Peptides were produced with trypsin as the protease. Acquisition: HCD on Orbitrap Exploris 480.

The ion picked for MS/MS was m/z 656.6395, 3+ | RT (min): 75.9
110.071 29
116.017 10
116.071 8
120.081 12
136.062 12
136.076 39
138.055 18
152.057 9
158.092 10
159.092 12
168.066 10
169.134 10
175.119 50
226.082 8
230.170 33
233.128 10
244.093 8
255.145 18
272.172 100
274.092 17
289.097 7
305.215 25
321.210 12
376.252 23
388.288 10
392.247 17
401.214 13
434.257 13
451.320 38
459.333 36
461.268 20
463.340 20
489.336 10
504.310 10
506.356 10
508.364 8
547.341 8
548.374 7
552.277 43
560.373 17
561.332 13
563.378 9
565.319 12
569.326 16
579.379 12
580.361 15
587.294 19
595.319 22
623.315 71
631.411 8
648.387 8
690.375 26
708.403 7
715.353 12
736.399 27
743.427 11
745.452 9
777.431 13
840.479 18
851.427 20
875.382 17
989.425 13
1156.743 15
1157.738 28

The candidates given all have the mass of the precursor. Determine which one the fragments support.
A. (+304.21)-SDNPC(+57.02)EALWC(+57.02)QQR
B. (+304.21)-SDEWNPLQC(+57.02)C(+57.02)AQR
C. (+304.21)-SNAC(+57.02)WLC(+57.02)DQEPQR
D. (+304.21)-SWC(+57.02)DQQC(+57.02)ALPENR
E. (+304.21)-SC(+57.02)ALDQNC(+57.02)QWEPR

E

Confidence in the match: 99%
Annotated peaks:
ion	m/z
y1	175.119
y2	272.172
y3	401.214
y4	587.294
y5	715.353
y6	875.382
y7	989.425
b1	392.247
b2	552.277
b3	623.315
b4	736.399
b5	851.427
y1-NH3	158.092
y2-NH3	255.145
a3	595.319
a4	708.403
immonium W	159.092
whole tag	305.215